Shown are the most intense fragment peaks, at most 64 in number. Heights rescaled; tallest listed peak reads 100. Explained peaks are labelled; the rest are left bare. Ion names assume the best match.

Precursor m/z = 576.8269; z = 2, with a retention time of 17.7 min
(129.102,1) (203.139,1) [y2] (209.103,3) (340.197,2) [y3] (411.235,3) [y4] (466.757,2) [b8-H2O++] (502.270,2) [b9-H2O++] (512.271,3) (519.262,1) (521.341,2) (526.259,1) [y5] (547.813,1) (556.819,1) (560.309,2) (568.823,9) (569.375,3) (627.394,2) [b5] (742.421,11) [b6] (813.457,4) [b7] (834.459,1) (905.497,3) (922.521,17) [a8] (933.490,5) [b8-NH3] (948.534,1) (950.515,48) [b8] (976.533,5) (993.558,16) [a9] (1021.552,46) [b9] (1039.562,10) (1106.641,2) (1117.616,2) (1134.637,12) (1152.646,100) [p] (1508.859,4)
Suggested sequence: KVRKDDAHAL
Certainty: 0.99
Alternatives: -
Matched intensity: 80%; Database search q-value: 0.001; From protein: Tetratricopeptide repeat protein 7A (TTC7A, Q9ULT0); Taxon: Homo sapiens; Order taken from the database: K1-D5

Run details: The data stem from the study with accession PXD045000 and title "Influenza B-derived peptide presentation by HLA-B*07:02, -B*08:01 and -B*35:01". Organism(s): Homo sapiens. Recorded for this sample: strain: C1R.B*07:02; material: B-lymphoblastoid cells; genotype: transfected with HLA-B*07:02; treatment: uninfected; extract: HLA class I peptides immunopurified with W6/32 antibody; fraction: pool 6. Digestion protocol: none (no protease). The experiment used Q Exactive as its mass spectrometer.